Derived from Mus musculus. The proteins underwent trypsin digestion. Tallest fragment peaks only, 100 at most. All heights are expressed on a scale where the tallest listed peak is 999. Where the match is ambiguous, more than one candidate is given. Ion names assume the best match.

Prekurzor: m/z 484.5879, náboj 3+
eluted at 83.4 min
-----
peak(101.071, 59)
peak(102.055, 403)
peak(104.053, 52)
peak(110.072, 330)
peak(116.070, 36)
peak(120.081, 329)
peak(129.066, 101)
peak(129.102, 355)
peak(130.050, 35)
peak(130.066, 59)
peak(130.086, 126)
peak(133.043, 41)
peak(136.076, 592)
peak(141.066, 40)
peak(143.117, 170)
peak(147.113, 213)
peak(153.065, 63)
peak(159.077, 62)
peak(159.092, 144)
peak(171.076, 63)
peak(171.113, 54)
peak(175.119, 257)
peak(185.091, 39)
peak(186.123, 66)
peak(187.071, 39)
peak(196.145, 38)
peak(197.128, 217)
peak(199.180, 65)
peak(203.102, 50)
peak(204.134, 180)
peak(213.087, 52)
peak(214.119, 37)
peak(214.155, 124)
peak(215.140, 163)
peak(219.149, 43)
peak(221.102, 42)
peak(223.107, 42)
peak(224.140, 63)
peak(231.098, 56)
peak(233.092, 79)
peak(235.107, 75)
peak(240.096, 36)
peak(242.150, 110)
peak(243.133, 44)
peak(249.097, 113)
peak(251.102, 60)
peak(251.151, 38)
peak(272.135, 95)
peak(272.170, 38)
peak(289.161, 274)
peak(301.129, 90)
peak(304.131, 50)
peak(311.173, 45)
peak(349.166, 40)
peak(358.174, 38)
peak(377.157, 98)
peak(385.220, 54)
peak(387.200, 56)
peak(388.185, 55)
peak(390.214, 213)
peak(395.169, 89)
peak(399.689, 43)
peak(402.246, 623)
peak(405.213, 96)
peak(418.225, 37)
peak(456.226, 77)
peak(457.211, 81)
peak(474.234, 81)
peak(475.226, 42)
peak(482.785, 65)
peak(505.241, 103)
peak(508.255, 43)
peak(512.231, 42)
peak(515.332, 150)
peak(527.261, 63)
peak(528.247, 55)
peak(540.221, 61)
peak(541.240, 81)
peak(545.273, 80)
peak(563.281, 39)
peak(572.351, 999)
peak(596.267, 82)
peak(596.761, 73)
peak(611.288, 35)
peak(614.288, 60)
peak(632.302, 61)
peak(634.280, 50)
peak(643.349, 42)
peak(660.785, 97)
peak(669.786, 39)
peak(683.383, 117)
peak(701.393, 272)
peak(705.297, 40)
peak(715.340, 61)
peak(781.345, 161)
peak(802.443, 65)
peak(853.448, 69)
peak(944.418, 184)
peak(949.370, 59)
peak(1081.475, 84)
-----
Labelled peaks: [(572.351, "y5"), (402.246, "y3"), (136.076, "imm. Y"), (102.055, "imm. E"), (289.161, "y2"), (701.393, "y6"), (175.119, "y1"), (515.332, "y4"), (214.155, "a2"), (683.383, "y6-H2O"), (242.150, "b2"), (405.213, "b3"), (272.135, "y2-NH3"), (474.234, "b4-H2O"), (545.273, "b5-H2O"), (802.443, "y7"), (224.140, "b2-H2O"), (632.302, "b6-H2O"), (101.071, "a1"), (387.200, "b3-H2O"), (388.185, "b3-NH3"), (385.220, "y3-NH3"), (563.281, "b5")]
Possible peptides: {"QLYSASTEGLLNR": 0.99}
Formula: C62H102N18O22
Calculated mass: 1450.7416 Da
Precursor mass error: +0.2 ppm
Matched intensity: 42%
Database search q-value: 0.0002
Source protein: Inactive dipeptidyl peptidase 10 (Dpp10, Q6NXK7)
Residues: 452-464
Taxon: Mus musculus
Precursor neutral mass: 1450.742 Da
Order not shown by the fragments: Q1-L2, S4-A5
Likely co-fragmented peptide: IEQHYFEDWGK (3+, m/z 484.56): y1 147.113, y2 204.134, b2 243.133, y3 390.214, y4 505.241, b4 508.255, y5 634.280, y7 944.418, y8 1081.475